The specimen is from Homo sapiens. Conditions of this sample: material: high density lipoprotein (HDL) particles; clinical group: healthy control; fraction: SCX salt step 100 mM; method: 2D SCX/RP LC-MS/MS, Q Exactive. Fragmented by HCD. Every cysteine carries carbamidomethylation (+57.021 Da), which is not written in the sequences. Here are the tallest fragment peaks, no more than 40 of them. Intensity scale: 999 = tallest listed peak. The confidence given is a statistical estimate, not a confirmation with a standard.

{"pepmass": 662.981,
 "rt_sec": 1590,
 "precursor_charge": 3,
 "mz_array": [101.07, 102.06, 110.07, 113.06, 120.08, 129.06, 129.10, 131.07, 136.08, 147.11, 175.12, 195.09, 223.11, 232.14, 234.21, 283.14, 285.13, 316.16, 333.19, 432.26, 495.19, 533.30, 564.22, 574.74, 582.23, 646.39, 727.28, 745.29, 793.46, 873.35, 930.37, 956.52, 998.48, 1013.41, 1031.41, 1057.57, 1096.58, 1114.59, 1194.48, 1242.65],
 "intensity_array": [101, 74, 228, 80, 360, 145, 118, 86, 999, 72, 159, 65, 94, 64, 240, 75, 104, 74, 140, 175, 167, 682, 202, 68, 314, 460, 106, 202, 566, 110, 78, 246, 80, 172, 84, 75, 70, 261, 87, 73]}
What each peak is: {"175.12": "y1", "232.14": "y2", "333.19": "y3", "432.26": "y4", "533.30": "y5", "646.39": "y6", "793.46": "y7", "956.52": "y8", "1057.57": "y9", "1114.59": "y10", "1242.65": "y11", "195.09": "b2", "495.19": "b5", "582.23": "b6", "745.29": "b7", "873.35": "b8", "930.37": "b9", "1031.41": "b10", "1194.48": "b11", "316.16": "y3-NH3", "1096.58": "y10-H2O", "564.22": "b6-H2O", "727.28": "b7-H2O", "1013.41": "b10-H2O", "101.07": "immonium Q", "110.07": "immonium H", "120.08": "immonium F", "136.08": "immonium Y"}
Candidate peptides:
1) HGN(+0.98)GQSYQGTYFITVTGR (0.85)
2) HGNGQ(+0.98)SYQGTYFITVTGR (0.10)
Positional isomers that this scan does not fully resolve.
Intensity explained: 84%; Cleavages seen: 14 of 17; Protein match: Apolipoprotein(a) (LPA, P08519); Residues the ladder does not order: H1-G2, N3-Q5